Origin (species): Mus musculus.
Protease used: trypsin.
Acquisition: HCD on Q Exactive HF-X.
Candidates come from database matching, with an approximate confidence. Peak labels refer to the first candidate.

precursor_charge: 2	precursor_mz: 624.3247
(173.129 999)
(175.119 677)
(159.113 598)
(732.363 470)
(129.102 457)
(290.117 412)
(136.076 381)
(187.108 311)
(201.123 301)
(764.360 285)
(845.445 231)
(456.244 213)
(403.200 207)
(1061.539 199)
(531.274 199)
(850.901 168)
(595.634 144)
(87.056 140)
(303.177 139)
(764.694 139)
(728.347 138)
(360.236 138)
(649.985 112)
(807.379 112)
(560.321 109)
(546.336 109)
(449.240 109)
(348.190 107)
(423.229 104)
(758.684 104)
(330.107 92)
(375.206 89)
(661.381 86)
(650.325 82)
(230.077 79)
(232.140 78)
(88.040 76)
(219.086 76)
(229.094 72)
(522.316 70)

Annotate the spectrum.
88.040 immonium D, 159.113 a2, 175.119 y1, 187.108 b2, 290.117 b3, 303.177 y2, 375.206 a4, 403.200 b4, 423.229 y7++, 531.274 y9++, 732.363 y6, 845.445 y7, 1061.539 y9

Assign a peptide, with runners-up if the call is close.
SVCLIGDKEQR, probability 0.99